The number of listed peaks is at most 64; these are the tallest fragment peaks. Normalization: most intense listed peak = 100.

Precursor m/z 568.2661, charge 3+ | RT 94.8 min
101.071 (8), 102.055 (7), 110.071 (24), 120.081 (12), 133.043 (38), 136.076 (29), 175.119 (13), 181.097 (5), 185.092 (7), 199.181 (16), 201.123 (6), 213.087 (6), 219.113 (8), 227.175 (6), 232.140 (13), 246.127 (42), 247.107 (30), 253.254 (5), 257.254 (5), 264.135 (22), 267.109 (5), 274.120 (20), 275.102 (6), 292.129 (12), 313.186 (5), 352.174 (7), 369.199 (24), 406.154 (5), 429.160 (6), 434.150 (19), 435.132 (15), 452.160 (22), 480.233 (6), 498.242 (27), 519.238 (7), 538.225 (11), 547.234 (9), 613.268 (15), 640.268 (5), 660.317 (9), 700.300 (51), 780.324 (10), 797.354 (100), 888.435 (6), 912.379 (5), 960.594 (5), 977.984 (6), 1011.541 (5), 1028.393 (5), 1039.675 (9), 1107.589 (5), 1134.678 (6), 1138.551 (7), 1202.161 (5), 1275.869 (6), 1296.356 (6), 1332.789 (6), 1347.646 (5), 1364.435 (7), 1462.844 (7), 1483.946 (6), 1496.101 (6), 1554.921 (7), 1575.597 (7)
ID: QYC[+57.0215]IILDPSDEHGR 99%
Modifications: carbamidomethylation on C3; Chemical formula: C72H111N21O25S; Measured neutral mass: 1701.776 Da; Order not shown by the fragments: Q1-Y2
Ion assignments:
797.354	y(7)
700.300	y(6)
133.043	immonium C(cam)
136.076	immonium Y
498.242	y(4)
110.071	immonium H
369.199	y(3)
264.135	a(2)
452.160	b(3)
274.120	b(2)-H2O
434.150	b(3)-H2O
199.181	internal-II-CO
435.132	b(3)-NH3
613.268	y(5)
232.140	y(2)
175.119	y(1)
292.129	b(2)
780.324	y(7)-NH3
660.317	b(5)-H2O
547.234	b(4)-H2O
101.071	a(1)
352.174	y(3)-NH3
185.092	internal-PS
102.055	immonium E
1138.551	y(10)
480.233	y(4)-H2O
429.160	internal-PSDE
275.102	b(2)-NH3
213.087	internal-DP
888.435	b(7)-H2O
227.175	internal-II
267.109	internal-EH
912.379	y(8)

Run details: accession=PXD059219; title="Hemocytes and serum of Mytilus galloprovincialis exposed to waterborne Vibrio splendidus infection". Sampled organism(s): Mytilus galloprovincialis. Conditions of this sample: run type: fraction series; material: hemocytes; tmt mix: 5 control and 5 Vibrio splendidus infected pools; fraction: high pH fraction 1. The peptides result from digestion with trypsin. Recorded on LTQ Orbitrap Elite.